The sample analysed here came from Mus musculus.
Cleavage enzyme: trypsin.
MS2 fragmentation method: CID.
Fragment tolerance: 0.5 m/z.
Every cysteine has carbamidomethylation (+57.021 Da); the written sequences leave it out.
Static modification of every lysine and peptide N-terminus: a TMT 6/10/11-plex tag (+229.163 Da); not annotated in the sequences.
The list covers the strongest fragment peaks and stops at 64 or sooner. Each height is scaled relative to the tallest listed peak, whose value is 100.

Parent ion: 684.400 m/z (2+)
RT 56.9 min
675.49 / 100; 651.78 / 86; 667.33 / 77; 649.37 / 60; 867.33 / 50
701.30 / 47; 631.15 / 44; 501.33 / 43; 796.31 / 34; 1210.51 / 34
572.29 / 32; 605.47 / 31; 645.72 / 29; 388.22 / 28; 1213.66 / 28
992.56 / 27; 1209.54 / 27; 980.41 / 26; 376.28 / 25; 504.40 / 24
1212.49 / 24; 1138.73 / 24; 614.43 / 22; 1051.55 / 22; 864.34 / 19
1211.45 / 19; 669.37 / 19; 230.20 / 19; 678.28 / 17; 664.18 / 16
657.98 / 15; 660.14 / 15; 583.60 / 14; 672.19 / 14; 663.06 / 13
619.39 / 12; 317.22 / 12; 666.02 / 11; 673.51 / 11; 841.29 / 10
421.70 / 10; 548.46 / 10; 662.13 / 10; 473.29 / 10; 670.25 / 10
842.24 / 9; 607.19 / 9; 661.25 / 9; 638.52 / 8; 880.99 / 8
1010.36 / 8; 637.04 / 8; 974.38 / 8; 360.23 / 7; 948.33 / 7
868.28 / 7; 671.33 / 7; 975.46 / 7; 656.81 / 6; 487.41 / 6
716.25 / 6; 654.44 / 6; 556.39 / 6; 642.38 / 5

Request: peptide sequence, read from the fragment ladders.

The 2+ precursor at m/z 684.400 corresponds to a neutral mass of 1366.785 Da.

y ladder, read from the C-terminal end, beginning with water plus a proton (19.018):
y1 376.28: +357.26 = K(+229.16)
y2 504.40: +128.12 = Q
y3 667.33: +162.93 = Y
y4 796.31: +128.98 = E
y5 867.33: +71.02 = A
y6 980.41: +113.08 = L/I
y7 1051.55: +71.14 = A
Step from the last y ion to MH+: 316.24 = S with the terminal +229.16

Beginning at a proton (1.007), read the b ions from the N-terminus:
b1 317.22: +316.21 = S with the terminal +229.16
b2 388.22: +71.00 = A
b3 501.33: +113.11 = L/I
b4 572.29: +70.96 = A
b5 701.30: +129.01 = E
b6 864.34: +163.04 = Y
b7 992.56: +128.22 = Q
Gap between the last b ion and the whole peptide (MH+, less water): 357.22 = K(+229.16)

Peptide match SALAEYQK; calc. mass 1366.786 Da. Note that the steps do not separate L from I.

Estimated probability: 0.99
Ion assignments:
mz,ion
675.49,precursor-H2O 2+
667.33,y3
649.37,y3-H2O
867.33,y5
701.30,b5
501.33,b3
796.31,y4
572.29,b4
388.22,b2
992.56,b7
980.41,y6
376.28,y1
504.40,y2
1051.55,y7
864.34,b6
317.22,b1
473.29,a3
974.38,b7-H2O
360.23,a2
868.28,y5 isotope
487.41,y2-NH3